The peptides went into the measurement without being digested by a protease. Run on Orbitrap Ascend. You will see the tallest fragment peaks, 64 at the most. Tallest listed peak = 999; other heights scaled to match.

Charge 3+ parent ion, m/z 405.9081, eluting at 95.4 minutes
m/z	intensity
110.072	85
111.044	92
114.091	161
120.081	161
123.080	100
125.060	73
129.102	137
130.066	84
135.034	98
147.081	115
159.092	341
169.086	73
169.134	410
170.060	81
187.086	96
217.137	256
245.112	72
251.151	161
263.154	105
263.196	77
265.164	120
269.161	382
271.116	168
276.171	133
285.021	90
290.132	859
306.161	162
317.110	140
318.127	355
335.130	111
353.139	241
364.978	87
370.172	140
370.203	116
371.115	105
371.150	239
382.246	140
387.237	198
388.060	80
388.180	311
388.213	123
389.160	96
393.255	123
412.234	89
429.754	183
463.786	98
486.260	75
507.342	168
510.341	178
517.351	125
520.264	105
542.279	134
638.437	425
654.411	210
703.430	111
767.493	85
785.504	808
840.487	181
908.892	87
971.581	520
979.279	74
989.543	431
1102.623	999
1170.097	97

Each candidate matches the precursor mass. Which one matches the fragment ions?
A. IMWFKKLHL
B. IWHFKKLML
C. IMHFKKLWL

The answer is A. Matched b and y ions: 8 for A, 2 for B and 2 for C.

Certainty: 99%
Fragment annotation: 1102.623 is y8+ | 785.504 is y6+ | 971.581 is y7+ | 638.437 is y5+ | 269.161 is y2+ | 159.092 is W immonium | 217.137 is a2+ | 510.341 is y4+ | 507.342 is KKLH internal | 251.151 is y2-H2O+ | 120.081 is F immonium | 114.091 is y1-H2O+ | 382.246 is y3+ | 517.351 is FKKL internal | 393.255 is y6++ | 110.072 is H immonium